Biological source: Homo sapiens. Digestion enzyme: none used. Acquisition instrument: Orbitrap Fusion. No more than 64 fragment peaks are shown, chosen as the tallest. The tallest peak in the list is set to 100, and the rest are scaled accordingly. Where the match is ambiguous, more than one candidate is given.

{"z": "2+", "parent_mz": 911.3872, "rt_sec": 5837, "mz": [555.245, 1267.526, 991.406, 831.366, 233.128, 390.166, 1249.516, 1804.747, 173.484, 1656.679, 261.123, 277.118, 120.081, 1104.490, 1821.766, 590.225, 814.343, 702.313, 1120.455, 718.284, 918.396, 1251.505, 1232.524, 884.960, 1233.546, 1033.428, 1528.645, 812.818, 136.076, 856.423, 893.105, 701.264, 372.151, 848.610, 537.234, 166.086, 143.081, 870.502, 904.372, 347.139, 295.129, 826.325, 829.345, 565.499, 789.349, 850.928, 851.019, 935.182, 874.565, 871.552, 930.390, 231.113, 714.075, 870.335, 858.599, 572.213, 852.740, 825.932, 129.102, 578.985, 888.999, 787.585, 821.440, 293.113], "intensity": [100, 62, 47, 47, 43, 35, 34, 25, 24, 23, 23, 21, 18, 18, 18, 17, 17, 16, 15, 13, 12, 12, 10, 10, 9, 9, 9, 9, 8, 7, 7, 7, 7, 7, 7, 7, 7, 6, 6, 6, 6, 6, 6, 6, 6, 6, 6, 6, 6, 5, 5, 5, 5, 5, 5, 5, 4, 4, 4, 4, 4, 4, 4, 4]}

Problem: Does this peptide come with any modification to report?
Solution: Modifications to report: none.

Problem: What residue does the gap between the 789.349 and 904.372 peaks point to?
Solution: With a residue mass of 115.027, aspartate (D) matches the gap of 115.023.

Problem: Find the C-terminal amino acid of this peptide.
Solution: Phenylalanine (F)

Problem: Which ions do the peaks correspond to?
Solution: 166.086 y1+ +F | 295.129 y2+ +E | 555.245 y4+ +PY | 702.313 y5+ +F | 789.349 y6+ +S | 904.372 y7+ +D | 991.406 y8+ +S | 1104.490 y9+ +L | 347.139 b3+ +SMQ | 590.225 b5+ +NE | 718.284 b6+ +Q | 831.366 b7+ +L | 918.396 b8+ +S | 1033.428 b9+ +D | 1120.455 b10+ +S | 1267.526 b11+ +F | 1656.679 b14+ +PYE | 277.118 y2-H2O+ | 537.234 y4-H2O+ | 572.213 b5-H2O+ | 814.343 b7-NH3+ | 1249.516 b11-H2O+ | 1821.766 prec+ | 233.128 PY-CO internal | 261.123 PY internal | 293.113 YE internal | 372.151 QNE internal | 390.166 PYE internal | 120.081 F immonium | 136.076 Y immonium

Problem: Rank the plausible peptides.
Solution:
1. SMQNEQLSDSFPYEF [firm]

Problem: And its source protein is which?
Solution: Proto-oncogene c-Rel (REL, Q04864), residues 602 to 616.